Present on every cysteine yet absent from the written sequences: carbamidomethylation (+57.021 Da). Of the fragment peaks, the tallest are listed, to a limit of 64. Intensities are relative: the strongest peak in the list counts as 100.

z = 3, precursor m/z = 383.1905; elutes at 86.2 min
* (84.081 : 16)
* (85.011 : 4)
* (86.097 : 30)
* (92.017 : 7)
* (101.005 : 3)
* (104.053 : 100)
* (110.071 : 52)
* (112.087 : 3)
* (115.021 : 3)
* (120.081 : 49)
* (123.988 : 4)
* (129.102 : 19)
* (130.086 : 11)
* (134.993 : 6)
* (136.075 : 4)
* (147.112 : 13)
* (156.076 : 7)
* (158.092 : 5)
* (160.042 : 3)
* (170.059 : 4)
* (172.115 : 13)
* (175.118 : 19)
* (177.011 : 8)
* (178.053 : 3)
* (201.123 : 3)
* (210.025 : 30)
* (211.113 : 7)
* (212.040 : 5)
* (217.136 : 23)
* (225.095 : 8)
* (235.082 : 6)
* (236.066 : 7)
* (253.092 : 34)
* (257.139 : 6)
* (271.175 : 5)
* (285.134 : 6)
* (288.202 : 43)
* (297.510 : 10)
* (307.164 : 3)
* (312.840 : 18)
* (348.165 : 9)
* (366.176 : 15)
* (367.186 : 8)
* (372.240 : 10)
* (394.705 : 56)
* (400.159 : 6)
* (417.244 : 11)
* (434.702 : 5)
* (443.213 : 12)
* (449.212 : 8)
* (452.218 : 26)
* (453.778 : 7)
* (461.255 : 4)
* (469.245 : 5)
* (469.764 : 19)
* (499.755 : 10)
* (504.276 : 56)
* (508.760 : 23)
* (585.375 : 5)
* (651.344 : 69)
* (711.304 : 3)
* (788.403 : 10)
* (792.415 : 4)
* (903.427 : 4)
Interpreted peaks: {"y1 +R": 175.12, "y2 +L": 288.20, "y3 +E": 417.24, "y4 +S": 504.28, "y5 +F": 651.34, "y6 +H": 788.40, "y6++": 394.71, "y7 +D": 903.43, "y7++": 452.22, "y8++ +L": 508.76, "y1-NH3": 158.09, "y2-NH3": 271.18, "y7-H2O++": 443.21, "y8-H2O++": 499.76, "a2": 217.14, "internal DH": 253.09, "internal HF-CO": 257.14, "internal HF": 285.13, "internal LDH": 366.18, "internal DHF": 400.16, "imm(L/I)": 86.10, "imm(M)": 104.05, "imm(H)": 110.07, "imm(R-NH3)": 112.09, "imm(F)": 120.08}
Shortlist: {"MLDHFSELR": "confident"}
Mods: none
Molecular formula: C50H78N14O15S
Monoisotopic mass: 1146.5492 Da
From protein: Clustered mitochondria protein homolog (Cluh, Q5SW19)
Location: 97-105
Taxon: Mus musculus
Measured neutral mass: 1146.550 Da

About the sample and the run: Organisms in this study: Homo sapiens and Mus musculus. Digestion: trypsin. Data acquired on Q Exactive.